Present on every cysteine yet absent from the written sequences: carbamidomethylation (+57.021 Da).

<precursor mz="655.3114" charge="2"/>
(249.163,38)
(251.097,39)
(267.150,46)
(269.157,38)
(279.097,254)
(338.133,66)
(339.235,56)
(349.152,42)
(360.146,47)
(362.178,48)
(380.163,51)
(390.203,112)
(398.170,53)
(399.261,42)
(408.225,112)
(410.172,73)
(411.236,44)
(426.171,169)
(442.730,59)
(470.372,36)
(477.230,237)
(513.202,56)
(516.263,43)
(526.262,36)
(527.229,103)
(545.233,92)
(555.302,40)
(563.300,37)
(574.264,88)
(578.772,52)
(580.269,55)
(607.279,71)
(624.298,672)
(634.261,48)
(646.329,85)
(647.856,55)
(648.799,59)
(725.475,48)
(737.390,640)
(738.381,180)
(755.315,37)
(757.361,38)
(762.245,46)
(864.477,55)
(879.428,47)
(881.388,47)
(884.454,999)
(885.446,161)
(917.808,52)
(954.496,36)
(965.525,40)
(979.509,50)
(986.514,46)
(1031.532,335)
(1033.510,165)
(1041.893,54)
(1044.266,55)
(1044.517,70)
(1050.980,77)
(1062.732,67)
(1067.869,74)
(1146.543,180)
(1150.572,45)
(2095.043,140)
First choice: YDFFIFSNEK - 99%
Formula: C64H84N12O18; Theoretical neutral mass: 1308.6027 Da; Precursor error: +4.3 ppm; Share of listed intensity explained: 56%; From protein: Uncharacterized protein (Fjoh_3728, A5FDH7); Residues: 186-195; Organism: Flavobacterium johnsoniae; Neutral mass: 1308.608 Da
Fragment annotation: y7 884.454 | y5 624.298 | y6 737.390 | y8 1031.532 | b2 279.097 | y4 477.230 | y9 1146.543 | b3 426.171 | y3 390.203 | internal-DFF 410.172 | y5-NH3 607.279 | y7++ 442.730 | a3 398.170 | y8++ 516.263 | internal-FSN 349.152

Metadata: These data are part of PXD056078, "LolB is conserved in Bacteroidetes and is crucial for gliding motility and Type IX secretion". The material is from Flavobacterium johnsoniae. Proteolysis: trypsin. The mass spectrometer used for acquisition was timsTOF Pro.